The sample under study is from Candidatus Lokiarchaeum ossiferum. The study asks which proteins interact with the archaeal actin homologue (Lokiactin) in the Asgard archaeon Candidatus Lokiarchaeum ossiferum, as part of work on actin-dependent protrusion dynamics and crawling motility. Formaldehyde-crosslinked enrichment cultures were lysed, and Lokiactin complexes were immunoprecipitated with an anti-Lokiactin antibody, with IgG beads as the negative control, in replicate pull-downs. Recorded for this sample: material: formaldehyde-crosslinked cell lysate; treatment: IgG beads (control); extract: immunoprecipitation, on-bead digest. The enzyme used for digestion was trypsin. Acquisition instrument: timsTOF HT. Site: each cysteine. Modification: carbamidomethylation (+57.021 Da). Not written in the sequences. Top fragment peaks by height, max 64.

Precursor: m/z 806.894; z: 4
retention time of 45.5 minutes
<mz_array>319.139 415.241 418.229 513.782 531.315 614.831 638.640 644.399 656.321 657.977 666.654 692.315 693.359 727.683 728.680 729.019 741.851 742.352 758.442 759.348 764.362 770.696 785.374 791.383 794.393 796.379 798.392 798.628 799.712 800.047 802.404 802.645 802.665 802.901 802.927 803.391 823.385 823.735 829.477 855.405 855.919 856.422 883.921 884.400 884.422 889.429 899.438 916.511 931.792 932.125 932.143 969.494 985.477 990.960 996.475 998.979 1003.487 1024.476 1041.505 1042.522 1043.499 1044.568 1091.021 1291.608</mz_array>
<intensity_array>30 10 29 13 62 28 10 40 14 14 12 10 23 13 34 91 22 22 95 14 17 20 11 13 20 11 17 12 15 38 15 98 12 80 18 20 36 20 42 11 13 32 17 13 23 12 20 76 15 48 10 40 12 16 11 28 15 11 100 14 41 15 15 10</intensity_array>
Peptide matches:
  RHN(deam)MKPEECTVVVQGFGNVGQYTCLTAK: 0.70
Neutral mass: 3223.547 Da
Peak annotations:
ion	m/z
internal-FGN	319.139
b16^3+	638.640
y12^2+	656.321
b11^2+	692.315
y6	693.359
b19^3+	728.680
b12^2+	741.851
b12^2+ isotope	742.352
b13^2+	791.383
p-NH3^4+	802.645
p-NH3^4+ isotope	802.901
b14^2+	855.405
y7	856.422
b15^2+	883.921
b15^2+ isotope	884.422
y9-NH3	1024.476
y9	1041.505